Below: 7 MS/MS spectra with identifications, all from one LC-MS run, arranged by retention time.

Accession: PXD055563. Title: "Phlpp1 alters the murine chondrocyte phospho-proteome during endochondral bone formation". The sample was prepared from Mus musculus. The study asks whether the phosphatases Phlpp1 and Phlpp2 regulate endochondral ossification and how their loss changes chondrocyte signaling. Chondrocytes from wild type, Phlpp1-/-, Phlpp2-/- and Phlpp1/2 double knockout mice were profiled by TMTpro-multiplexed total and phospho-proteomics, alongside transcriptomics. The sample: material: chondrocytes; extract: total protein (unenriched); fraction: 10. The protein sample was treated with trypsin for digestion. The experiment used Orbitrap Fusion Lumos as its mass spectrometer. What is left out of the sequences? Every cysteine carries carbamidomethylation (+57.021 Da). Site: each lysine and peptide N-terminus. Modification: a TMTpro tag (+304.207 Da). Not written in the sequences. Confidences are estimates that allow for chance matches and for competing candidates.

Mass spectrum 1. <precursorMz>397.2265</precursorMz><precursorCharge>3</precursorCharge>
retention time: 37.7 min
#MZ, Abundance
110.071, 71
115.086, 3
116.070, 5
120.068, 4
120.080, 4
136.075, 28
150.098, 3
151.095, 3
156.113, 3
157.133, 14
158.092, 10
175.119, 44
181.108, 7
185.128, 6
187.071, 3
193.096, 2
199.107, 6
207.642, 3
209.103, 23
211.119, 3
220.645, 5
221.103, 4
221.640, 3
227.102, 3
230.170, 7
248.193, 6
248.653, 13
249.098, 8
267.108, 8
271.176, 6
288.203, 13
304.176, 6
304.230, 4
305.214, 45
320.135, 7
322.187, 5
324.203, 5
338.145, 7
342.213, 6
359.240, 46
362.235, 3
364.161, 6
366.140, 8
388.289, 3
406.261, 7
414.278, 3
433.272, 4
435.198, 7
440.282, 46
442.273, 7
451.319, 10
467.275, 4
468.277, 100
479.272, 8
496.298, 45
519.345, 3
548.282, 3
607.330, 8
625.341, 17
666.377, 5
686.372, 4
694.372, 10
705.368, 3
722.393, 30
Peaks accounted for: 175.119 y1, 288.203 y2, 359.240 y3, 496.298 y4, 248.653 y4^2, 625.341 y5, 722.393 y6, 468.277 b1, 694.372 b3, 158.092 y1-NH3, 271.176 y2-NH3, 342.213 y3-NH3, 479.272 y4-NH3, 607.330 y5-H2O, 705.368 y6-NH3, 440.282 a1, 666.377 a3, 157.133 internal-AI-CO, 181.108 internal-HA-CO, 185.128 internal-AI, 199.107 internal-PE-CO, 209.103 internal-HA, 227.102 internal-PE, 249.098 internal-EH-H2O, 267.108 internal-EH, 320.135 internal-EHA-H2O, 322.187 internal-HAI, 338.145 internal-EHA, 364.161 internal-PEH, 435.198 internal-PEHA, 548.282 internal-PEHAI, 110.071 imm. H, 136.075 imm. Y, 305.214 whole tag
Candidates: {"YPEHAIR": "99%"}
Molecular formula: C48[13C]7H85N13[15N]2O14

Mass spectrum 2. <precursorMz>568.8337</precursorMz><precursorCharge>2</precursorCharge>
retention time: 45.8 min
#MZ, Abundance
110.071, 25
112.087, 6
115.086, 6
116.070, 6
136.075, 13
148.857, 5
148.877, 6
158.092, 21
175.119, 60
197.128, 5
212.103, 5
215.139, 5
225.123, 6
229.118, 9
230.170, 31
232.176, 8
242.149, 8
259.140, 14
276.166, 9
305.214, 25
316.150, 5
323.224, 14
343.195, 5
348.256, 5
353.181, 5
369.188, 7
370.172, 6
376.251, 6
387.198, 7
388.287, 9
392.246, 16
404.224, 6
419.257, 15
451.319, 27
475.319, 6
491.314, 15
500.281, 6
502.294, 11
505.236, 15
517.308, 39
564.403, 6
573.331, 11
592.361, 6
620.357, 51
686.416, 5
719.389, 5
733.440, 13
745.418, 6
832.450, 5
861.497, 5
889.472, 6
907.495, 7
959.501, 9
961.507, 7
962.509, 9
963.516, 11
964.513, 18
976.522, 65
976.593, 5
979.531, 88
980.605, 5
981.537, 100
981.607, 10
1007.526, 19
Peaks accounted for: 175.119 y1, 276.166 y2, 404.224 y3, 517.308 y4, 745.418 y6, 392.246 b1, 491.314 b2, 620.357 b3, 733.440 b4, 861.497 b5, 158.092 y1-NH3, 259.140 y2-NH3, 387.198 y3-NH3, 500.281 y4-NH3, 592.361 a3, 343.195 internal-LQT, 112.087 imm. R-NH3, 305.214 whole tag
Candidates: {"SVELQTR": "99%"}
Molecular formula: C42[13C]7H86N12[15N]2O16

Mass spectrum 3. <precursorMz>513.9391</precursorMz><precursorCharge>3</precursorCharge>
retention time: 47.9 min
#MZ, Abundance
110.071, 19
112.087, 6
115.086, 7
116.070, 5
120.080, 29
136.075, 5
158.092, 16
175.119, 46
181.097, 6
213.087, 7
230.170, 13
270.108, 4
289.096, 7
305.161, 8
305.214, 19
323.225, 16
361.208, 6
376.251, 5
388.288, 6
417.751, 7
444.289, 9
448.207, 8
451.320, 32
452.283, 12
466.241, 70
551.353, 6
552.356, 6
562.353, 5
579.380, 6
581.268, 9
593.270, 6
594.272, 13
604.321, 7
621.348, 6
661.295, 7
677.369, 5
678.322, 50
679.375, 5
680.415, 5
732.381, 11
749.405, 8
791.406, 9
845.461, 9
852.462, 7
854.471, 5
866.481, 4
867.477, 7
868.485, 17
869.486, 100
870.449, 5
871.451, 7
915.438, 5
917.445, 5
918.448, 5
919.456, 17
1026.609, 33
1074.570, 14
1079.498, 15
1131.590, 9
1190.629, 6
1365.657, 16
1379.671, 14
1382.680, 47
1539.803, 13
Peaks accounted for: 175.119 y1, 466.241 y4, 581.268 y5, 678.322 y6, 791.406 y7, 919.456 y8, 1079.498 y9, 621.348 b2, 749.405 b3, 1074.570 b6, 1131.590 b7, 158.092 y1-NH3, 305.161 y2-NH3, 661.295 y6-NH3, 604.321 b2-NH3, 732.381 b3-NH3, 845.461 b4-NH3, 1539.803 parent, 270.108 internal-PDG, 112.087 imm. R-NH3, 120.080 imm. F, 305.214 whole tag
Candidates: {"RCQLPDGSFR": "99%"}
Molecular formula: C59[13C]7H107N19[15N]2O19S

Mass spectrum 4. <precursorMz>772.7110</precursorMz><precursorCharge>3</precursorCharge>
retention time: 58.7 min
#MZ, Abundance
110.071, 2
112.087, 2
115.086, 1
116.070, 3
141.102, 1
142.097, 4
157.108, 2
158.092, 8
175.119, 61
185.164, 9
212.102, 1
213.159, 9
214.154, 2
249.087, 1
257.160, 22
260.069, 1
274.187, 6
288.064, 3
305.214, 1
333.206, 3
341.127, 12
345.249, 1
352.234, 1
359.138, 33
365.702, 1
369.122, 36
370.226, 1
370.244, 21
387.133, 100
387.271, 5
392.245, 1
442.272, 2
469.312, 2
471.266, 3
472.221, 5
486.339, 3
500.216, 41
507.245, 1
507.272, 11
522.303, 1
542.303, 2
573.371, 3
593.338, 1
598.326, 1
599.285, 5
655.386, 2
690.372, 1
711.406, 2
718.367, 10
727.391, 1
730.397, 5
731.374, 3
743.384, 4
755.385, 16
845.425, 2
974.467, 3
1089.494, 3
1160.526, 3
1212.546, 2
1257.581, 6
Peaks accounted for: 175.119 y1, 522.303 y4, 593.338 y5, 730.397 y6, 365.702 y6^2, 845.425 y7, 974.467 y8, 1089.494 y9, 1160.526 y10, 1257.581 y11, 392.245 b1, 507.272 b2, 718.367 b4, 157.108 y1-H2O, 158.092 y1-NH3, 690.372 a4, 110.071 imm. H, 112.087 imm. R-NH3, 305.214 whole tag
Candidates: {"SDPNLNNPADEDHAYALR": "99%"}
Molecular formula: C92[13C]7H151N27[15N]2O35

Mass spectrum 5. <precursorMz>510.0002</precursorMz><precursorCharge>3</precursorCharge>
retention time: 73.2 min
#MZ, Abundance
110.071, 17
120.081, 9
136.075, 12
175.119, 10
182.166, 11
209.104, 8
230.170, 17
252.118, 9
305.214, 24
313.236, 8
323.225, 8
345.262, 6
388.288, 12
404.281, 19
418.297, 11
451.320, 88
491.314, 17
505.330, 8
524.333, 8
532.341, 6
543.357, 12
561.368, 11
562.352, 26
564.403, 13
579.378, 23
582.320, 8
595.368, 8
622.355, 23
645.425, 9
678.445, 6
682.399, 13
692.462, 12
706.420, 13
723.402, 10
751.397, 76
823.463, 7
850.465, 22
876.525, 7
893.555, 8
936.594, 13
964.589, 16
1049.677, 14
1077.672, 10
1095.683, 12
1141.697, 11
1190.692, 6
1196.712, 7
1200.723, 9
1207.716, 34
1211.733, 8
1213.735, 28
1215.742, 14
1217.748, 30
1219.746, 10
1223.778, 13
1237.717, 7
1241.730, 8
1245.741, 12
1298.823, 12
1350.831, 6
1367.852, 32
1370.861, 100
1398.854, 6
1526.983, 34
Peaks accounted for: 451.320 y1, 564.403 y2, 692.462 y4, 893.555 b5, 964.589 b6, 1077.672 b7, 543.357 b2-NH3, 706.420 b3-NH3, 876.525 b5-NH3, 936.594 a6, 1049.677 a7, 136.075 imm. Y, 305.214 whole tag
Candidates: {"RVYLGALK": "95%"}
Molecular formula: C59[13C]14H124N14[15N]4O16
Likely co-fragmented peptide: VSMEVVQK/3 at m/z 509.97, with 491.314 b2, 579.378 y2, 622.355 b3, 678.445 y3, 751.397 b4, 850.465 b5

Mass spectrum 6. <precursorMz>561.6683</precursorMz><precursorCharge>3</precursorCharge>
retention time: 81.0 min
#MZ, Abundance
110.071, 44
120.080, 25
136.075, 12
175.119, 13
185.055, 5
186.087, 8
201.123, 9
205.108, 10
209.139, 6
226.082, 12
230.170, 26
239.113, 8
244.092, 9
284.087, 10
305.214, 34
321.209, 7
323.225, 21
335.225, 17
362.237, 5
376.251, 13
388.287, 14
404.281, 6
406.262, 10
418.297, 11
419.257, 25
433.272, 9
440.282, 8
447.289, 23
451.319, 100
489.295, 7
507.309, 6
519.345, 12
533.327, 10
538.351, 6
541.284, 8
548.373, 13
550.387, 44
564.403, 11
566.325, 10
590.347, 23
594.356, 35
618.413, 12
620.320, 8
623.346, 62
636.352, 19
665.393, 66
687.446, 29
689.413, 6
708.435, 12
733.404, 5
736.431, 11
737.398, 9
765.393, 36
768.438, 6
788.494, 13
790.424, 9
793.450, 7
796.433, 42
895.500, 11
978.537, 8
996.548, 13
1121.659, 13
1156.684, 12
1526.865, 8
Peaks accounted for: 451.319 y1, 550.387 y2, 687.446 y3, 788.494 y4, 376.251 b1, 447.289 b2, 594.356 b3, 665.393 b4, 796.433 b5, 895.500 b6, 996.548 b7, 978.537 b7-H2O, 768.438 a5, 201.123 internal-VT, 239.113 internal-TH, 110.071 imm. H, 120.080 imm. F, 305.214 whole tag
Candidates: {"AAFAMVTHVK": "99%"}
Molecular formula: C65[13C]14H129N15[15N]4O18S

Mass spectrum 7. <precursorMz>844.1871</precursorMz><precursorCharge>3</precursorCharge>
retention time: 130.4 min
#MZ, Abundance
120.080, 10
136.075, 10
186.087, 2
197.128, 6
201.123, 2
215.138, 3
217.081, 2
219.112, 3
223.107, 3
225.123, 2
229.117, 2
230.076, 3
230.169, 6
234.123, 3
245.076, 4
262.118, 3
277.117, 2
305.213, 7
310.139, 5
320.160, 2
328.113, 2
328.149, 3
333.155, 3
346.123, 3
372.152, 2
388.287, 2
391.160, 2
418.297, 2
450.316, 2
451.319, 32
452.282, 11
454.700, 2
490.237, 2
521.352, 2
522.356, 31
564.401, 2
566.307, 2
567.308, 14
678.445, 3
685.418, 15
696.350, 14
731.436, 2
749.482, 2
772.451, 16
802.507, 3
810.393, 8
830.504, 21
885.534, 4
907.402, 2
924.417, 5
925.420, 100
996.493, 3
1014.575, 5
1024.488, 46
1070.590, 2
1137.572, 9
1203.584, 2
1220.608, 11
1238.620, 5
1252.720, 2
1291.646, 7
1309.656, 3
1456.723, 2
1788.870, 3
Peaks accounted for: 451.319 y1, 564.401 y2, 678.445 y3, 749.482 y4, 418.297 b1, 731.436 b4, 830.504 b5, 1252.720 b9-H2O, 802.507 a5, 305.213 whole tag
Candidates: {"LQQGVPETIALLTLANIK": "90%"}
Molecular formula: C103[13C]14H202N24[15N]4O32